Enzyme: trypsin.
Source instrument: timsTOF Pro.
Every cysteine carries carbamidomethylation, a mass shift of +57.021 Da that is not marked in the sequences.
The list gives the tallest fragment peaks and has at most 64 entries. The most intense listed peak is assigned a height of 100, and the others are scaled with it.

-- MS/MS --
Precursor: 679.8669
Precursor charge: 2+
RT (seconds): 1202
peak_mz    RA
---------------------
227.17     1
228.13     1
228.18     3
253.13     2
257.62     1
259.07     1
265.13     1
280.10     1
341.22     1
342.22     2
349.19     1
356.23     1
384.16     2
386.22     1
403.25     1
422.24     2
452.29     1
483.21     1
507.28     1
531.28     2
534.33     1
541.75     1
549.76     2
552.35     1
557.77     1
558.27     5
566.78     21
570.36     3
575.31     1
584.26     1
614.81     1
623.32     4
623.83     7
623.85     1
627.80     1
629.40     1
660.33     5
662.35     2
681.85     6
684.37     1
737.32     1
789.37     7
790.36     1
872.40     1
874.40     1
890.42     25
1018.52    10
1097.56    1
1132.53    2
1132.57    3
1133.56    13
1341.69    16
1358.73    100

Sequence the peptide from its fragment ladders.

Precursor at m/z 679.8669 and 2+, hence neutral mass 1357.719 Da.

y fragments, read from the C-terminus, starting with one water and one proton (19.018):
y ion 531.28: +512.26 = a gap that this step does not resolve
y ion 660.33: +129.05 = E
y ion 789.37: +129.04 = E
y ion 890.42: +101.05 = T
y ion 1018.52: +128.10 = K
y ion 1132.57: +114.05 = N
Step from the last y ion to MH+: 226.16 = possibly L/I + L/I

From the N-terminus, the b series, with one proton (1.007) as its origin:
b2 227.17: +226.16 = possibly L/I + L/I
b3 341.22: +114.05 = N
b5 570.36: +229.14 = tentatively K + T, order unknown

Reading, N- to C-terminus: {226.16}NKTEE{512.26} (unresolved stretches are given as masses).

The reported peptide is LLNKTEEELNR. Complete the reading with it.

LL weighs 226.168, for the gap of 226.16.
ELNR weighs 512.271, for the gap of 512.26.
Its calculated mass is 1357.720 Da, and the precursor gives 1357.719.

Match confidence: firm
Ion assignments: 531.28 [y4], 660.33 [y5], 789.37 [y6], 890.42 [y7], 1018.52 [y8], 1132.57 [y9], 566.78 [y9 2+], 623.32 [y10 2+], 227.17 [b2], 341.22 [b3], 570.36 [b5], 872.40 [y7-H2O], 557.77 [y9-H2O 2+], 558.27 [y9-NH3 2+], 614.81 [y10-NH3 2+], 452.29 [b4-NH3], 552.35 [b5-H2O], 1358.73 [precursor], 356.23 [int(LNK)]